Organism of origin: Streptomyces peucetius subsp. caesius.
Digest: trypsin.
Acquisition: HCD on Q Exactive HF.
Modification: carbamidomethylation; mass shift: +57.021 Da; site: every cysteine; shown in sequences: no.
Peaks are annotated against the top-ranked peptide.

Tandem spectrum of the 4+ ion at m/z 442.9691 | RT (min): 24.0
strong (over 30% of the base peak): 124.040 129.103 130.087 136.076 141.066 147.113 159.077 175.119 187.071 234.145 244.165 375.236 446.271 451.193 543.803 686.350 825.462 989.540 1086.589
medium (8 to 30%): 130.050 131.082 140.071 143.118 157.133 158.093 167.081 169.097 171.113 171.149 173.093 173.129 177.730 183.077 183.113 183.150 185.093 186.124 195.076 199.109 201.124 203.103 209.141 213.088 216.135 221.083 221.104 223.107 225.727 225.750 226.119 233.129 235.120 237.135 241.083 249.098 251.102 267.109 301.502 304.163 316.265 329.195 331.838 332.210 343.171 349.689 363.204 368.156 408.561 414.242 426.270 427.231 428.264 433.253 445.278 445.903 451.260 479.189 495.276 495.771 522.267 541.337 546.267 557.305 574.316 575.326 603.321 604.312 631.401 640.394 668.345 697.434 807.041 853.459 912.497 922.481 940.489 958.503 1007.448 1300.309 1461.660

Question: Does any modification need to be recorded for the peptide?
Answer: None to report.

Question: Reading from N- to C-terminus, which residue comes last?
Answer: That is lysine (K).

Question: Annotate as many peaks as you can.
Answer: 147.113 -> y1, 234.145 -> y2, 541.337 -> y5, 697.434 -> y6, 989.540 -> y8, 495.276 -> y8++, 1086.589 -> y9, 543.803 -> y9++, 408.561 -> y10+++, 187.071 -> b2, 129.103 -> y1-H2O, 130.087 -> y1-NH3, 216.135 -> y2-H2O, 426.270 -> y4-H2O, 603.321 -> y10-H2O++, 668.345 -> y11-NH3++, 159.077 -> a2, 368.156 -> int(TEH), 546.267 -> int(PYER), 136.076 -> immonium Y

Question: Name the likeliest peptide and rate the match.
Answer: GEETEHPYERPPLSK
Posterior probability: 99%
Other candidates: -

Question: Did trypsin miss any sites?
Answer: None present.

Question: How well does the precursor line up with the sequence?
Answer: The m/z calculates to 442.9680, so the error is +2.5 ppm.